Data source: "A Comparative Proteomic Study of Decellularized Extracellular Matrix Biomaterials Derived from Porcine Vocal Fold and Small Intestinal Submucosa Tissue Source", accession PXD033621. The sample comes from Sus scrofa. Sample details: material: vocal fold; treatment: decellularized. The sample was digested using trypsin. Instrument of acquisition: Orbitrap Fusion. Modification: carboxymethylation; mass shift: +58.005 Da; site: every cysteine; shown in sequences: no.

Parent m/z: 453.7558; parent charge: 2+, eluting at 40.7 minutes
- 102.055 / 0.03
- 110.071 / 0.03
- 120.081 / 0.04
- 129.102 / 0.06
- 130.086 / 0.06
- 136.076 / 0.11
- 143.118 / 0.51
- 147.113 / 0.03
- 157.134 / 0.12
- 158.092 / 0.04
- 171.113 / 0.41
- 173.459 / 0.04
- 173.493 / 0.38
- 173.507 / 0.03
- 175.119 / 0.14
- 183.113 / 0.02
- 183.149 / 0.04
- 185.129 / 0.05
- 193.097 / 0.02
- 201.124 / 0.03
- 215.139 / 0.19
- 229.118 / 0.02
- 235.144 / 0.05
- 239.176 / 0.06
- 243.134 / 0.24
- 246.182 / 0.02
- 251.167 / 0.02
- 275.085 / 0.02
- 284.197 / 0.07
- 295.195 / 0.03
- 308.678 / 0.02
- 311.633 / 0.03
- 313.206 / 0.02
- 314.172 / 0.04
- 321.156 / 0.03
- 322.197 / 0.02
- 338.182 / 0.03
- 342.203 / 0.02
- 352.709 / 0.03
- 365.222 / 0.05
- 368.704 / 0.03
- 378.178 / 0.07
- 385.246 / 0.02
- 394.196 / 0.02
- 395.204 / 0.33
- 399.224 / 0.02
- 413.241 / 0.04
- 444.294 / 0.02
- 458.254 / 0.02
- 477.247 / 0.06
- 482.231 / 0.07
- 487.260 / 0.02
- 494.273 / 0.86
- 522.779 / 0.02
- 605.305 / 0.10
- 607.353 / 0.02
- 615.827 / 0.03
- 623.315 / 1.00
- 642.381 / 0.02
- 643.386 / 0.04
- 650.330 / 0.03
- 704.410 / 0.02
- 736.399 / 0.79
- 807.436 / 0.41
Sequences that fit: {"VAIEVGYR": 0.99}
PTMs: none | Calculated mass: 905.4971 Da | Explained intensity: 80% | Neutral mass: 905.497 Da
Fragment annotation:
102.055	immonium E
136.076	immonium Y
143.118	a(2)+
157.134	int(AI-CO)
158.092	y(1)-NH3+
171.113	b(2)+
175.119	y(1)+
185.129	int(AI)
201.124	int(EV-CO)
215.139	int(IE-CO)
229.118	int(EV)
243.134	int(IE)
284.197	b(3)+
314.172	int(AIE)
321.156	y(2)-NH3+
338.182	y(2)+
342.203	int(IEV)
368.704	y(6)++
378.178	y(3)-NH3+
385.246	a(4)+
395.204	y(3)+
399.224	int(IEVG)
413.241	b(4)+
477.247	y(4)-NH3+
494.273	y(4)+
605.305	y(5)-H2O+
623.315	y(5)+
736.399	y(6)+
807.436	y(7)+